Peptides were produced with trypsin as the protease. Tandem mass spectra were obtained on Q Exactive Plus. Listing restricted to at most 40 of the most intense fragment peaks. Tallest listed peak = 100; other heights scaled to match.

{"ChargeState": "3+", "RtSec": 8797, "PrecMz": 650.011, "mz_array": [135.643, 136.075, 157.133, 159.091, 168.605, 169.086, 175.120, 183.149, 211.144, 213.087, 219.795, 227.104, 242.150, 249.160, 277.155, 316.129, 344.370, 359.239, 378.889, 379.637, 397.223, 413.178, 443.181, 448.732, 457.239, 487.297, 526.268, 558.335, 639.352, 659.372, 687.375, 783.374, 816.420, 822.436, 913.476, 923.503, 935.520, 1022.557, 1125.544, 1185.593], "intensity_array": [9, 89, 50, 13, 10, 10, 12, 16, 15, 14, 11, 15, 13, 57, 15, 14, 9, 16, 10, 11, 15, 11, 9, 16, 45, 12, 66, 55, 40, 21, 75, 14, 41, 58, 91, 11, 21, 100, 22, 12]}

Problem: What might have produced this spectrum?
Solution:
  AIPLWELPDPEEAQLAR [very high]

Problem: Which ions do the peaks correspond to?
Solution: [(175.12, "y1 +R"), (359.24, "y3 +LA"), (487.30, "y4 +Q"), (558.34, "y5 +A"), (687.38, "y6 +E"), (816.42, "y7 +E"), (913.48, "y8 +P"), (457.24, "y8^2+"), (1125.54, "y10 +PD"), (448.73, "y8-17^2+"), (157.13, "a2"), (397.22, "internal-PLW"), (526.27, "internal-PLWE"), (639.35, "internal-PLWEL"), (159.09, "Imm-W")]